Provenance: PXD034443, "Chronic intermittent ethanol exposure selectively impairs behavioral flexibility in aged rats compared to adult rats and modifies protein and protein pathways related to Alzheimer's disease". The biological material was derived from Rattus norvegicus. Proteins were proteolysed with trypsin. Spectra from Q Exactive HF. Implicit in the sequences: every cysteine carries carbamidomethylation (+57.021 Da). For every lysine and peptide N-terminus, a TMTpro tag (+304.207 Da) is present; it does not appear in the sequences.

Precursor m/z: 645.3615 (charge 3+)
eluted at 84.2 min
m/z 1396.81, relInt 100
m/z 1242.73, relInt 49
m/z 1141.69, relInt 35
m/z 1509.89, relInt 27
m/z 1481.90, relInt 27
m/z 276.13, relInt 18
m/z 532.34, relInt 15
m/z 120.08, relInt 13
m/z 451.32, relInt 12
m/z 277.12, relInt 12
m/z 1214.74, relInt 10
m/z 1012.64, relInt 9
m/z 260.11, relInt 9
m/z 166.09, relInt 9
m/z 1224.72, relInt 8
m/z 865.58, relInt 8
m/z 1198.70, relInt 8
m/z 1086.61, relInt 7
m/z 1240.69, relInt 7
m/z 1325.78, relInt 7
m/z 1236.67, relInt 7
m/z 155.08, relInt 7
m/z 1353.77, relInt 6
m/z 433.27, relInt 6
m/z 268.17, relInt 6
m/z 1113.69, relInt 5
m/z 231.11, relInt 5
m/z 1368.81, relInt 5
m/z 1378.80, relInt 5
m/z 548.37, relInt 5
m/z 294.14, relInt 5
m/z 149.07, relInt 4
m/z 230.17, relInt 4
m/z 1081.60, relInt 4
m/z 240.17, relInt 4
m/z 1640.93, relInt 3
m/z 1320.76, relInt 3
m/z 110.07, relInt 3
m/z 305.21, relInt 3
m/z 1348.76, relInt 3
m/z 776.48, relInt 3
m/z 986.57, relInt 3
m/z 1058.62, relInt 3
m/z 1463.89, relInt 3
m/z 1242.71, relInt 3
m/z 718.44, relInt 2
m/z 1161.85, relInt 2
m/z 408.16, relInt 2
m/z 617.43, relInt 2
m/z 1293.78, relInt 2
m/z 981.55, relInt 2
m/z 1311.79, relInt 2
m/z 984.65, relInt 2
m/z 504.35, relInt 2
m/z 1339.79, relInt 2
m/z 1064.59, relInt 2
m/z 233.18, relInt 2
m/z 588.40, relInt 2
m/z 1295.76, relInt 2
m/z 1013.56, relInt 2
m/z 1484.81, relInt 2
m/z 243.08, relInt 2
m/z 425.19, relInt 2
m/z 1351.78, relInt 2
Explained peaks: y1 +F 166.09 | y2 +Q 294.14 | y3 +M 425.19 | b1 +Q 433.27 | b2 +K 865.58 | b3 +F 1012.64 | b4 +E 1141.69 | b5 +T 1242.73 | b6 +P 1339.79 | b7 +G 1396.81 | b8 +I 1509.89 | b9 +M 1640.93 | y2-H2O 276.13 | y2-NH3 277.12 | y3-NH3 408.16 | b5-H2O 1224.72 | b7-H2O 1378.80 | a3 984.65 | a4 1113.69 | a5 1214.74 | a6 1311.79 | a7 1368.81 | a8 1481.90 | internal PG 155.08 | internal MQ 260.11 | internal PGI 268.17 | immonium F 120.08 | whole tag 305.21
Sequence: QKFETPGIMQF
ID confidence: very strong
Formula: C77[13C]14H142N16[15N]4O23S; Bond coverage: 10 of 10; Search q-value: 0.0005; Protein's organism: Rattus norvegicus; Measured neutral mass: 1933.063 Da; Cleavage: one end was not made by the enzyme